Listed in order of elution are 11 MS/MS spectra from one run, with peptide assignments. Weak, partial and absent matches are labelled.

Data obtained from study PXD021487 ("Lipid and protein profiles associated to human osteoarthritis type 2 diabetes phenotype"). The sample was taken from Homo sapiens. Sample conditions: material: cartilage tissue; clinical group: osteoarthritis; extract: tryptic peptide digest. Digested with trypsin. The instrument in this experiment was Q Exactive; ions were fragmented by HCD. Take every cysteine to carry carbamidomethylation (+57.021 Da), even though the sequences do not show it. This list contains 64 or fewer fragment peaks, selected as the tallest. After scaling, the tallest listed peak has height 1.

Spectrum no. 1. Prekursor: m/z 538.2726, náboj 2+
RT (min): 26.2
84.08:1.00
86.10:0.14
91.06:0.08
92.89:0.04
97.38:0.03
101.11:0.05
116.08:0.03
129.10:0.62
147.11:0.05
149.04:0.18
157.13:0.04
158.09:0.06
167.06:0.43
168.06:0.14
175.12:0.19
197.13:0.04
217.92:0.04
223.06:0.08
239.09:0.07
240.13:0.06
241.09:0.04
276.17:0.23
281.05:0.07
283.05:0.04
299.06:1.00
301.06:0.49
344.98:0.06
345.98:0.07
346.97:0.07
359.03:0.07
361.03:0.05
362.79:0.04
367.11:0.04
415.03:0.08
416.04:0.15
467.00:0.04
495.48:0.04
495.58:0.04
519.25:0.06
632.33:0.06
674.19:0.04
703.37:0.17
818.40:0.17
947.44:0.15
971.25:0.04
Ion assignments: 175.12 [y1 +R], 276.17 [y2 +T], 519.25 [y4 +NE], 632.33 [y5 +L], 703.37 [y6 +A], 818.40 [y7 +D], 947.44 [y8 +E], 158.09 [y1-NH3], 240.13 [b2-H2O], 101.11 [a1], 84.08 [K-NH3 immonium], 86.10 [L/I immonium]
ID: KEDALNETR
Confidence: very strong, 99%
Next best: nothing close

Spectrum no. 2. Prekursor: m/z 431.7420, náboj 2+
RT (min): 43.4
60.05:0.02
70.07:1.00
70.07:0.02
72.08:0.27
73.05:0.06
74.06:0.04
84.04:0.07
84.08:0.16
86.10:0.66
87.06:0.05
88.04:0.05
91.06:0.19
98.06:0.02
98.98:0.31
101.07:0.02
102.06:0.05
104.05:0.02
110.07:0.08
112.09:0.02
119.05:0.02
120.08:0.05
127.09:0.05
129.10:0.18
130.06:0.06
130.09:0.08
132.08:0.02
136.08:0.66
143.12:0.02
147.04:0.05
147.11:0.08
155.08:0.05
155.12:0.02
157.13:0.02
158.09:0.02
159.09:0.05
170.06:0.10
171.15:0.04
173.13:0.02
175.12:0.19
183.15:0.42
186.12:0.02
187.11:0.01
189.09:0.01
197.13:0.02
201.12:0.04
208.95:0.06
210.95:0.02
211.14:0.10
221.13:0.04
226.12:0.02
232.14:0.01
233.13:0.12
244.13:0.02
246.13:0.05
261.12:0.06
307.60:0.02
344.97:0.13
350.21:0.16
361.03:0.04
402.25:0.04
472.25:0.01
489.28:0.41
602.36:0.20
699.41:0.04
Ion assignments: 175.12 [y1 +R], 232.14 [y2 +G], 402.25 [y4 +VA], 489.28 [y5 +S], 602.36 [y6 +L], 158.09 [y1-NH3], 472.25 [y5-NH3], 197.13 [b2-CH4SO], 60.05 [S immonium], 72.08 [V immonium], 86.10 [L/I immonium], 104.05 [M immonium], 112.09 [R-NH3 immonium]
ID: LM(+15.99)LSVAGR
Confidence: weak, 60%
Next best: nothing close

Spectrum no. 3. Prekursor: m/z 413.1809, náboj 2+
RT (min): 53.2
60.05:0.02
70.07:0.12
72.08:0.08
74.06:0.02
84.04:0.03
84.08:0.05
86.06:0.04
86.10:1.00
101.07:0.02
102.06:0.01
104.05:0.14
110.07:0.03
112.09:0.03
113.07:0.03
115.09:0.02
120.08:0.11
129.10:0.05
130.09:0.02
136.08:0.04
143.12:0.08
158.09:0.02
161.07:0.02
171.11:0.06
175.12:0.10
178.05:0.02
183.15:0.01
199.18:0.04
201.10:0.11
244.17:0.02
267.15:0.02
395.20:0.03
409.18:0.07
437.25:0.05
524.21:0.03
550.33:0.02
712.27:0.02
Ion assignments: -
ID: no reliable match

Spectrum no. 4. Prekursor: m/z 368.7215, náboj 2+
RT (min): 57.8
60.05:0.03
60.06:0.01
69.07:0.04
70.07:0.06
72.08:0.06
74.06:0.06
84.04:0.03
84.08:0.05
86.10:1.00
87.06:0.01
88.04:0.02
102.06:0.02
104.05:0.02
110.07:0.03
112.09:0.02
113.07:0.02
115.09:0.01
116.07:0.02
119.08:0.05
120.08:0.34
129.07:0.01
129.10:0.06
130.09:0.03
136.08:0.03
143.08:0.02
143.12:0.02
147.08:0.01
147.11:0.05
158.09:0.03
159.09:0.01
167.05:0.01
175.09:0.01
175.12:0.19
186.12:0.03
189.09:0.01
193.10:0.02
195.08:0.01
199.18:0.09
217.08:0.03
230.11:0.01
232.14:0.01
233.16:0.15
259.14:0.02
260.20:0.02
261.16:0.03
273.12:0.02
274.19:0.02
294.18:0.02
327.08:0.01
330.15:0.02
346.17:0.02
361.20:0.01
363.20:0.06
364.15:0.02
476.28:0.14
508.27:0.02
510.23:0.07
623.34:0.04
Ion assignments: -
ID: unassigned

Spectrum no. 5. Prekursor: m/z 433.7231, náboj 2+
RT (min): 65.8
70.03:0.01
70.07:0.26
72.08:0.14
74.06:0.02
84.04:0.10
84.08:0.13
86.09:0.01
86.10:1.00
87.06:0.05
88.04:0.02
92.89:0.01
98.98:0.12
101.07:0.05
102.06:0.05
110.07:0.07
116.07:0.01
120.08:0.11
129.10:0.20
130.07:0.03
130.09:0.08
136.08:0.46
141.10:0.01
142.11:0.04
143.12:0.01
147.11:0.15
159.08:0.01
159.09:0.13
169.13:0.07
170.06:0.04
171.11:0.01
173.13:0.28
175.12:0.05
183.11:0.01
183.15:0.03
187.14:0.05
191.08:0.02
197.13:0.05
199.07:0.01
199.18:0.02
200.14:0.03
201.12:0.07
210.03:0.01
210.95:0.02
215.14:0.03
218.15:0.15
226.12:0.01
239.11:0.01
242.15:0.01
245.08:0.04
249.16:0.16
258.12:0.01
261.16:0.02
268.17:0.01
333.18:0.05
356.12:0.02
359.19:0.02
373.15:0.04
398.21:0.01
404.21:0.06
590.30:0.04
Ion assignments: 147.11 [y1 +K], 218.15 [y2 +A], 333.18 [y3 +D], 404.21 [y4 +A], 590.30 [y5 +W], 129.10 [y1-H2O], 130.09 [y1-NH3], 200.14 [y2-H2O], 201.12 [y2-NH3], 249.16 [a2], 258.12 [internal WA], 373.15 [internal WAD], 84.08 [K-NH3 immonium], 86.10 [L/I immonium], 88.04 [D immonium], 136.08 [Y immonium], 159.09 [W immonium]
ID: LYWADAK
Confidence: strong, 90%
Next best: nothing close

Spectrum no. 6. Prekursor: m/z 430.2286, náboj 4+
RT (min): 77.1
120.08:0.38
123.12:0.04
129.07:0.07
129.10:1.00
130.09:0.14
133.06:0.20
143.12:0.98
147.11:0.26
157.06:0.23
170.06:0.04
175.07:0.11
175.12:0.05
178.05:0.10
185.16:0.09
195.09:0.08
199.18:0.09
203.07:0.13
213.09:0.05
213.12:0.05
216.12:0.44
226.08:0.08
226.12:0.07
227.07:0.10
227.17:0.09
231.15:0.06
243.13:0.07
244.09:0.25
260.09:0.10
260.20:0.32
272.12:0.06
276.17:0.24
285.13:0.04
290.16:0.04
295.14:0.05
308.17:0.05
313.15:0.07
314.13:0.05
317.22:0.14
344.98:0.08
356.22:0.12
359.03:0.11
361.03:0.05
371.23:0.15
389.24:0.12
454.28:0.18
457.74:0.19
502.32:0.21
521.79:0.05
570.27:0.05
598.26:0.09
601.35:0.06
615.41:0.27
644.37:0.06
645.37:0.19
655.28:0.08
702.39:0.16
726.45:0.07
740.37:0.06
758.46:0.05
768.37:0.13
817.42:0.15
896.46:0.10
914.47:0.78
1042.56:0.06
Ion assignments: -
ID: no confident match

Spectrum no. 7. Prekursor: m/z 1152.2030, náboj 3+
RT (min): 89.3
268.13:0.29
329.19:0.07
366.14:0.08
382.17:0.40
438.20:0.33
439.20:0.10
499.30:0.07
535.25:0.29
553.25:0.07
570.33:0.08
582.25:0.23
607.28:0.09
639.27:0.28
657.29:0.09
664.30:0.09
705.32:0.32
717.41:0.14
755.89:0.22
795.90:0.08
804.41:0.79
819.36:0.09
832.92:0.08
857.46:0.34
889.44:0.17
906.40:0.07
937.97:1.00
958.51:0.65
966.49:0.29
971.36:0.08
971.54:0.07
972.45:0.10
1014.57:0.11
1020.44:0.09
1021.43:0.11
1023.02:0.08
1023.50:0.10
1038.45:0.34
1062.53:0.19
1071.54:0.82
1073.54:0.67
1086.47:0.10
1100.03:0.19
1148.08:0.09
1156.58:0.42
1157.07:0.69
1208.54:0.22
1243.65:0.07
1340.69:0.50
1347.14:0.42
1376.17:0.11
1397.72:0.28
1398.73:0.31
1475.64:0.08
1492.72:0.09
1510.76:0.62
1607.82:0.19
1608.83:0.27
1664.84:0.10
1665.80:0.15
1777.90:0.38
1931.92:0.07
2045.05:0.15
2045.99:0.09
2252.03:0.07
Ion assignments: -
ID: not identified

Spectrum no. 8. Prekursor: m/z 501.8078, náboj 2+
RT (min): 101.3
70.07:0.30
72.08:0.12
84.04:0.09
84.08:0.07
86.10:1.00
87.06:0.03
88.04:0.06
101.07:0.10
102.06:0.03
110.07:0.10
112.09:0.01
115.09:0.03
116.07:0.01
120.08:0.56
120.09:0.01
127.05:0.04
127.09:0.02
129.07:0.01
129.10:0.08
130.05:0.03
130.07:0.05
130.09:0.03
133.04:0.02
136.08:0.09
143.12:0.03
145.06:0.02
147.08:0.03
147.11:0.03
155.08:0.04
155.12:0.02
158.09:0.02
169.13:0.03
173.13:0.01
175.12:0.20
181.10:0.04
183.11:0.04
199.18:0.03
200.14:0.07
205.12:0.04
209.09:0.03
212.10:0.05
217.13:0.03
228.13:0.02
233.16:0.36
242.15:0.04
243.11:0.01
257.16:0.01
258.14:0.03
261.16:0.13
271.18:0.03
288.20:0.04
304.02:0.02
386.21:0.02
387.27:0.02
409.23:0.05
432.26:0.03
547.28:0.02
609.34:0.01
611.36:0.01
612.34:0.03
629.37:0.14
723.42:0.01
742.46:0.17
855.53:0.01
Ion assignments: 175.12 [y1 +R], 288.20 [y2 +L], 387.27 [y3 +V], 629.37 [y5 +QN], 742.46 [y6 +I], 855.53 [y7 +L], 261.16 [b2 +FL], 158.09 [y1-NH3], 271.18 [y2-NH3], 612.34 [y5-NH3], 233.16 [a2], 242.15 [internal IQ], 243.11 [internal QN], 72.08 [V immonium], 84.04 [Q-NH3 immonium], 86.10 [L/I immonium], 87.06 [N immonium], 101.07 [Q immonium], 112.09 [R-NH3 immonium], 120.08 [F immonium]
ID: FLIQNVLR
Confidence: very strong, 99%
Next best: nothing close

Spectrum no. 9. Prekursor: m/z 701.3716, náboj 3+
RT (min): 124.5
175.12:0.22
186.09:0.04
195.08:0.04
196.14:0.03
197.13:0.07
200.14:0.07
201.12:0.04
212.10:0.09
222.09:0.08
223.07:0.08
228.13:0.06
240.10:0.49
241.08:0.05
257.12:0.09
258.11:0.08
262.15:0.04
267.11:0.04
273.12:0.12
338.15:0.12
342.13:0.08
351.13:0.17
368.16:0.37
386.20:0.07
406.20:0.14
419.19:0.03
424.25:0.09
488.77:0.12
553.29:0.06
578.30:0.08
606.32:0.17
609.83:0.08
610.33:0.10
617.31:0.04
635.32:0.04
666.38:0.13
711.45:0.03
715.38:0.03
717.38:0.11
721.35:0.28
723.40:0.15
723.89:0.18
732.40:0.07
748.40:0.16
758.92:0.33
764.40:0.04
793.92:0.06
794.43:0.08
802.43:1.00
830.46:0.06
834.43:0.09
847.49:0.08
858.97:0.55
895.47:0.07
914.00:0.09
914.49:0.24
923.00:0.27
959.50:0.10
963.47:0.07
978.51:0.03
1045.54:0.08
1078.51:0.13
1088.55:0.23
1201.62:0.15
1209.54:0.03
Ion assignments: 175.12 [y1 +R], 578.30 [y4 +QFQ], 847.49 [y6 +LR], 424.25 [y6 2+], 488.77 [y7 2+ +E], 553.29 [y8 2+ +E], 609.83 [y9 2+ +I], 666.38 [y10 2+ +I], 723.40 [y11 2+ +N], 758.92 [y12 2+ +A], 802.43 [y13 2+ +S], 858.97 [y14 2+ +L], 923.00 [y15 2+ +Q], 258.11 [b2 +EQ], 717.38 [y5-NH3], 830.46 [y6-NH3], 959.50 [y7-NH3], 1088.55 [y8-NH3], 1201.62 [y9-NH3], 793.92 [y13-NH3 2+], 914.00 [y15-H2O 2+], 914.49 [y15-NH3 2+], 978.51 [y16-NH3 2+], 240.10 [b2-H2O], 241.08 [b2-NH3], 368.16 [b3-H2O], 186.09 [internal AN], 200.14 [internal NI-CO], 201.12 [internal LS], 228.13 [internal NI], 257.12 [internal QQ], 273.12 [internal SAN], 386.20 [internal LSAN], 610.33 [y9 2+ 13C]
ID: EQQLSANIIEELRQFQR
Confidence: very strong, 99%
Next best: nothing close
Probably mixed in: EHAPSIIFMDEIDSIGSSR (3+, m/z 702.00): 262.15 [y2], 267.11 [b2], 338.15 [b3], 406.20 [y4], 606.32 [y6], 635.32 [b6], 721.35 [y7], 748.40 [b7], 834.43 [y8], 963.47 [y9], 1078.51 [y10], 1209.54 [y11]

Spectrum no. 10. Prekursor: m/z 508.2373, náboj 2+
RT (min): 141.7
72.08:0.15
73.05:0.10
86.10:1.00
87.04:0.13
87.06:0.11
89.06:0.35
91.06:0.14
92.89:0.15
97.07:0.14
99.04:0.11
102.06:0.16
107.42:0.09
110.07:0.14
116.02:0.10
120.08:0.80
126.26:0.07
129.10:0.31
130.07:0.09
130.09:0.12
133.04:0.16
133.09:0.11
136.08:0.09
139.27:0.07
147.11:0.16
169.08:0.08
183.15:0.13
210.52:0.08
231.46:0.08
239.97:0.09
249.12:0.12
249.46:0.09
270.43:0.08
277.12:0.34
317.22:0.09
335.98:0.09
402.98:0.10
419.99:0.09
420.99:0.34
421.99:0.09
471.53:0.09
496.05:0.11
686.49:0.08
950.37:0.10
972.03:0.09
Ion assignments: -
ID: no confident match

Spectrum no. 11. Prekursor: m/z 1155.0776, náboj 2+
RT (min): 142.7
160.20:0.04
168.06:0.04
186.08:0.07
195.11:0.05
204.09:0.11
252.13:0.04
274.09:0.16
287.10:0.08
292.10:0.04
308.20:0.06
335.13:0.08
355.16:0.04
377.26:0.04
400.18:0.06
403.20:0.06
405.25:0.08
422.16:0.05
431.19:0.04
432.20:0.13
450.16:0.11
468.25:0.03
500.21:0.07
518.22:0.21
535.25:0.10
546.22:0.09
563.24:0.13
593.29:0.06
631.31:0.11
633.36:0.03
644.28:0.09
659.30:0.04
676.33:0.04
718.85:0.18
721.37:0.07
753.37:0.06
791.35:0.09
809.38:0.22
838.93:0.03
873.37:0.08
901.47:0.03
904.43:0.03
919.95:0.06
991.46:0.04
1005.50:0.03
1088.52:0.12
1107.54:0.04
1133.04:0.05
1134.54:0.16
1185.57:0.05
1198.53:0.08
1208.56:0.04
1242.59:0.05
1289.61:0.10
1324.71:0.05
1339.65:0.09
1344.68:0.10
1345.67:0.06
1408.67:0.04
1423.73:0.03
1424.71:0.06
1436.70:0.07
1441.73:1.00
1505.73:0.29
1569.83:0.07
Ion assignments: 873.37 [y6], 1198.53 [y9 +PLD], 1408.67 [y11 +PI], 1505.73 [y12 +P], 753.37 [y12 2+], 400.18 [b4], 563.24 [b5 +Y], 676.33 [b6 +L], 901.47 [b8 +KP], 809.38 [y6-CH4SO], 1134.54 [y9-CH4SO], 1344.68 [y11-CH4SO], 1441.73 [y12-CH4SO], 721.37 [y12-CH4SO 2+], 1569.83 [y13-CH4SO], 546.22 [b5-NH3], 659.30 [b6-NH3], 535.25 [a5]
ID: LDGNYLKPPIPLDLMM(+15.99)CFR
Confidence: weak, 45%
Next best: LDGNYLKPPIPLDLM(+15.99)MCFR (weak, 40%)
Positional isomers that this scan does not fully resolve.